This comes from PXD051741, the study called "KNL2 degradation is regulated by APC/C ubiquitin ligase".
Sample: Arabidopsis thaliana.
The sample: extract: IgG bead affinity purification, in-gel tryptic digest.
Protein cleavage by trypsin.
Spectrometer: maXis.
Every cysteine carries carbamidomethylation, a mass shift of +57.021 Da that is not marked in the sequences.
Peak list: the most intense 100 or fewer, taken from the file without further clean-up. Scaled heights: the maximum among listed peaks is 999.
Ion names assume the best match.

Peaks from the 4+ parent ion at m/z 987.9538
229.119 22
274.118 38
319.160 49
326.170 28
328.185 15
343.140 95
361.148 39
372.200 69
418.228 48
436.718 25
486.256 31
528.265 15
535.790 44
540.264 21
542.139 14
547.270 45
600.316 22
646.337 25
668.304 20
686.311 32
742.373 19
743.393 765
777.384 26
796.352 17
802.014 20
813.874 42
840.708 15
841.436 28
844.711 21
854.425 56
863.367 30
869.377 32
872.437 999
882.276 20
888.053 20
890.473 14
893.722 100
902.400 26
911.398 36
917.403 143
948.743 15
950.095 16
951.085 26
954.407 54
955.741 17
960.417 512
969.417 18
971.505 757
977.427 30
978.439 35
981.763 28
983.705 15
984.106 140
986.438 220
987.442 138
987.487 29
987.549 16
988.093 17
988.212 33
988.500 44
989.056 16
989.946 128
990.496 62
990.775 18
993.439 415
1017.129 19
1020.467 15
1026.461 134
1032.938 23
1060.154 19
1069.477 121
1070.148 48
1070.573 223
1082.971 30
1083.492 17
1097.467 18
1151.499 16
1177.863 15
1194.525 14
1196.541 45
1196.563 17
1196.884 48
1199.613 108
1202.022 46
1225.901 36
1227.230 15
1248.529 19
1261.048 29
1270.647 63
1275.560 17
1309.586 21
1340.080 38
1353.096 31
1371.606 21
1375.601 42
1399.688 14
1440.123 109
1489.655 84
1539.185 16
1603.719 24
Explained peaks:
229.119  internal-EV
274.118  b2
319.160  y3
326.170  internal-PEV
328.185  internal-EVV
343.140  b3-H2O
361.148  b3
372.200  y7++
418.228  y4
436.718  y8++
486.256  y9++
535.790  y10++
540.264  internal-PVEVD
547.270  y5
600.316  y11++
646.337  y6
668.304  b6-H2O
686.311  b6
743.393  y7
854.425  y8-H2O
872.437  y8
893.722  b23+++
917.403  b24+++
960.417  b25+++
971.505  y9
983.705  prec-NH3++++
993.439  b26+++
1026.461  b27+++
1069.477  b28+++
1070.573  y10
1151.499  b20++
1177.863  b31+++
1199.613  y11
1202.022  b21++
1225.901  y33+++
1270.647  y12
1275.560  b22++
1340.080  b23++
1375.601  b24++
1399.688  y13
1440.123  b25++
1489.655  b26++
1539.185  b27++
1603.719  b28++
Leading candidate: WSSPEVQPQQQQMAHSHDAETFEAEVVEPVEVDGK
ID confidence: 90%
Other candidates: -
Calculated monoisotopic mass: 3947.7908 Da
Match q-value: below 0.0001
Measured neutral mass: 3947.786 Da